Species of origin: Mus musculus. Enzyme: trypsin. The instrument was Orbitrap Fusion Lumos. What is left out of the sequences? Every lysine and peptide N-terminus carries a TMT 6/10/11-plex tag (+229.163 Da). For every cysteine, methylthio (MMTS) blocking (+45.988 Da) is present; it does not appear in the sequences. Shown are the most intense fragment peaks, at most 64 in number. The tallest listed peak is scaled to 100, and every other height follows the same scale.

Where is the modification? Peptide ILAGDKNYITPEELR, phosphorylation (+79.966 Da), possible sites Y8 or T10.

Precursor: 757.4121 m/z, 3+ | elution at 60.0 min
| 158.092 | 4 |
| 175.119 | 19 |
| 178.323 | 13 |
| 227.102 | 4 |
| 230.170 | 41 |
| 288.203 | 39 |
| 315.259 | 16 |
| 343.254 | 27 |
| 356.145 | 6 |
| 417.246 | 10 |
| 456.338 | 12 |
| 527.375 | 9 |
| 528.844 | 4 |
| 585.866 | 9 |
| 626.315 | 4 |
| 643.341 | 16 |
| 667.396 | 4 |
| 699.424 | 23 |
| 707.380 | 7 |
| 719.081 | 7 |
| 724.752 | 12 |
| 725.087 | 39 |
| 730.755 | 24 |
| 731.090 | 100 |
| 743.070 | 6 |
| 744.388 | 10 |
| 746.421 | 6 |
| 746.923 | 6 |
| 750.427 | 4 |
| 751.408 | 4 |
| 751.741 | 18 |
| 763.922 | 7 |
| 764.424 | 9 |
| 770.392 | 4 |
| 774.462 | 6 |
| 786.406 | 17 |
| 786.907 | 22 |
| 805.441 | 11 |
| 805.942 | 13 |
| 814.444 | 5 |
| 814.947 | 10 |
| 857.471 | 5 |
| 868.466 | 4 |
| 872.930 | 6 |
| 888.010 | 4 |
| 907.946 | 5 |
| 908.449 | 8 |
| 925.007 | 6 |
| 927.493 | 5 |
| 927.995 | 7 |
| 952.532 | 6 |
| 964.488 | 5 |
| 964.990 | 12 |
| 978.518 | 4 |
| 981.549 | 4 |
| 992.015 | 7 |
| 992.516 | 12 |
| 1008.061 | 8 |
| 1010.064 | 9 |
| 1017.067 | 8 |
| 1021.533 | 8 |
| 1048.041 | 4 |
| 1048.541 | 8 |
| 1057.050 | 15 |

The evidence from b8^2+ at 707.380, y6 at 744.388 and b9^2+ at 763.922 fits Y8 and not T10. The site is Y8, and the peptide is written ILAGDKNY(ph)ITPEELR.

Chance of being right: 99%
Identified fragments: 175.119: y1, 288.203: y2, 417.246: y3, 643.341: y5, 744.388: y6, 857.471: y7, 786.406: y10^2+, 907.946: y13^2+, 964.488: y14^2+, 343.254: b1, 456.338: b2, 527.375: b3, 699.424: b5, 528.844: b6^2+, 585.866: b7^2+, 707.380: b8^2+, 763.922: b9^2+, 814.444: b10^2+, 927.493: b12^2+, 992.015: b13^2+, 158.092: y1-NH3, 626.315: y5-NH3, 805.441: b10-H2O^2+, 315.259: a1, 724.752: prec-H3PO4^3+, 751.408: prec-H2O^3+, 751.741: prec-NH3^3+, 227.102: internal PE, 356.145: internal PEE, 230.170: tag ion, 764.424: b9^2+ 13C, 786.907: y10^2+ 13C, 805.942: b10-H2O^2+ 13C, 814.947: b10^2+ 13C, 908.449: y13^2+ 13C, 927.995: b12^2+ 13C, 964.990: y14^2+ 13C, 992.516: b13^2+ 13C